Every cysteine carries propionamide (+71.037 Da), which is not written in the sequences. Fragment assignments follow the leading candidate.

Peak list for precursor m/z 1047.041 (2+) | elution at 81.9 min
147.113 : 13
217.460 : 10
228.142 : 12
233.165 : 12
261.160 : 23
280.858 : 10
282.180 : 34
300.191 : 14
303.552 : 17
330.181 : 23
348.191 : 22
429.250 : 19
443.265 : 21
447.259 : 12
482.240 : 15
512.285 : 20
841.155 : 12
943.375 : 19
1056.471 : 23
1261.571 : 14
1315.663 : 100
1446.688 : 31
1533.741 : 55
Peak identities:
147.11: y(1) +K
1315.66: y(11)
1446.69: y(12) +M
1533.74: y(13) +S
300.19: b(3) +VSI
447.26: b(4) +F
282.18: b(3)-H2O
429.25: b(4)-H2O
233.17: int(IF-CO)
261.16: int(IF)
330.18: int(SIF-H2O)
348.19: int(SIF)
Peptide matches: {"VSIFLSMPDEIETEEIIK": 0.90}
Modifications: none | Elemental formula: C94H153N19O32S | Explained intensity: 68% | Cleavages seen: 6 of 17 | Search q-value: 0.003 | From protein: 5-formyltetrahydrofolate cyclo-ligase (MTHFS, Q1RMT3) | Organism: Bos taurus | Residues the ladder does not order: V1-I3, P8-I17

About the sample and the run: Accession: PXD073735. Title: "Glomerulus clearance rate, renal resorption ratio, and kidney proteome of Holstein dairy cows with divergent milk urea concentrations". The biological material was derived from Bos taurus. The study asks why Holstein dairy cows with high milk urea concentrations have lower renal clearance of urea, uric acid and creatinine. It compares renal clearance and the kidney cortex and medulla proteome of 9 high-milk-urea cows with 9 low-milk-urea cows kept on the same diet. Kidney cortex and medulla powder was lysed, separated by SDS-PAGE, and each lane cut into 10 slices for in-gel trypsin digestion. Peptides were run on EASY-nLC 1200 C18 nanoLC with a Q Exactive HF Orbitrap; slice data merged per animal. Sample conditions: strain: German Holstein; material: kidney cortex and medulla; medium: total mixed ration, 15% crude protein. The proteins were cleaved with trypsin. Mass spectrometer: Q Exactive HF.